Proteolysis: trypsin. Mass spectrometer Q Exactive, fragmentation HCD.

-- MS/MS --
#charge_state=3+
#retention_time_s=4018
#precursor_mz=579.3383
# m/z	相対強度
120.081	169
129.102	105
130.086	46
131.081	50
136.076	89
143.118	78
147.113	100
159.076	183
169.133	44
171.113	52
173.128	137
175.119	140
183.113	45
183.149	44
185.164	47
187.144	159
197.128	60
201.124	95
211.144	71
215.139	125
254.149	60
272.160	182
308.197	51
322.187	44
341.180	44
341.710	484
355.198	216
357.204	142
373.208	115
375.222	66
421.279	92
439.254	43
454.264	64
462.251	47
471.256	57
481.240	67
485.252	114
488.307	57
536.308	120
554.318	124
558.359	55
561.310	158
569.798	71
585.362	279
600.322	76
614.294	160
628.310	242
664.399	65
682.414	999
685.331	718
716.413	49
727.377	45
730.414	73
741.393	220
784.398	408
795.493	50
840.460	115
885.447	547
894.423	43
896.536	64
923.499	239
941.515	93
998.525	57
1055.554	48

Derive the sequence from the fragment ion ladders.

With a charge of 3+, the precursor at m/z 579.3383 amounts to 1734.993 Da as a neutral molecule.

y ladder (C-terminus first), start = water + proton (19.018):
y1 147.113: +128.095 = K
y3 375.222: +228.109 = a gap, perhaps D + L/I, or E + V, or M + P
y4 488.307: +113.085 = L/I
y5 585.362: +97.055 = P
y6 682.414: +97.052 = P
y7 795.493: +113.079 = L/I
y8 896.536: +101.043 = T
Remainder from the last y ion to MH+: 839.46 = residues left unassigned

In the b series, reading runs from the N-terminus and begins at a proton (1.007):
b2 215.139: +214.132 = a gap, perhaps L/I + T
b4 481.240: +266.101 = a gap, perhaps E + H
b5 628.310: +147.070 = F
b6 741.393: +113.083 = L/I
b7 840.460: +99.067 = V
b8 941.515: +101.055 = T

These singly charged ions give only part of the sequence: {214.132}{266.101}FLVTLPPL{228.109}K. Any L could be I.

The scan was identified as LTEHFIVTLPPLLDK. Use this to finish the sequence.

- LT: calculated 214.132, observed 214.132
- EH: calculated 266.102, observed 266.101
- LD: calculated 228.111, observed 228.109
Total: 1734.992 Da calculated, 1734.993 Da from the precursor.

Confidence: high, 99%
Fragment ions:
147.113 → y1 +K
375.222 → y3 +LD
488.307 → y4 +L
585.362 → y5 +P
682.414 → y6 +P
341.710 → y6²⁺
795.493 → y7 +L
896.536 → y8 +T
215.139 → b2 +LT
481.240 → b4 +EH
628.310 → b5 +F
741.393 → b6 +I
840.460 → b7 +V
941.515 → b8 +T
471.256 → b8²⁺
129.102 → y1-H2O
130.086 → y1-NH3
664.399 → y6-H2O
197.128 → b2-H2O
923.499 → b8-H2O
462.251 → b8-H2O²⁺
187.144 → a2
173.128 → internal VT-CO
183.113 → internal VT-H2O
183.149 → internal LP-CO
201.124 → internal VT
211.144 → internal LP
308.197 → internal LPP
421.279 → internal LPPL
439.254 → internal PLLD
536.308 → internal PPLLD
120.081 → F immonium